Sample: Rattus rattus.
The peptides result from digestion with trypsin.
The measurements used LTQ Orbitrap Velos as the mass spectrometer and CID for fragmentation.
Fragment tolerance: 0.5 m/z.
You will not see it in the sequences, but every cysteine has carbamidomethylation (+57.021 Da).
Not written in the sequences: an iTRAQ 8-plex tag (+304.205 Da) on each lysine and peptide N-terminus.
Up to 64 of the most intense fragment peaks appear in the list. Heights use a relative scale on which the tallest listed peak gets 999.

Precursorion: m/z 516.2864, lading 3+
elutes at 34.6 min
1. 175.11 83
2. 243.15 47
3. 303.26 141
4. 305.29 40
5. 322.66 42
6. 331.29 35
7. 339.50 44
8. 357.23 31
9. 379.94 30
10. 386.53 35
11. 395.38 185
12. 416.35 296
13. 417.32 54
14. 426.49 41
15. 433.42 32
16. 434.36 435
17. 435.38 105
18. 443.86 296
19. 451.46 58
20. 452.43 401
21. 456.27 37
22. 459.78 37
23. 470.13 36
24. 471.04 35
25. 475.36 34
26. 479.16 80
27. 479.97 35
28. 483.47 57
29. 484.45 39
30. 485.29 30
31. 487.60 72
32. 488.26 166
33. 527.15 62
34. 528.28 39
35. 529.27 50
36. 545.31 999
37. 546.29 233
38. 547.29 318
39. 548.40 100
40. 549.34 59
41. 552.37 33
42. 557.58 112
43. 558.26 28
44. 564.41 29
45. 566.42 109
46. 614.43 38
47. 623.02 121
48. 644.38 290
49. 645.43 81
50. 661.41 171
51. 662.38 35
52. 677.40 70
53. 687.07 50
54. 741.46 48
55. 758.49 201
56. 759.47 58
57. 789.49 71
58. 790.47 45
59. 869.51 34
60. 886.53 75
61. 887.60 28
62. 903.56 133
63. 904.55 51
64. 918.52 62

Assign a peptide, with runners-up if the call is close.
EINQNVEIQR, probability 0.99

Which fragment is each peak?
y1	175.11
y2	303.26
y6++	379.94
b4++	395.38
y3	416.35
y3 M+1	417.32
b1	434.36
b1 M+1	435.38
y7++	443.86
b5++	452.43
y4	545.31
y4 M+1	546.29
b2	547.29
b2 M+1	548.40
y9++ or b7-H2O++	557.58
b7++	566.42
b8++	623.02
y5	644.38
y5 M+1	645.43
b3	661.41
b3 M+1	662.38
y6	758.49
y6 M+1	759.47
b4	789.49
b4 M+1	790.47
y7	886.53
y7 M+1	887.60
b5	903.56
b5 M+1	904.55

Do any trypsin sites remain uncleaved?
Zero missed sites.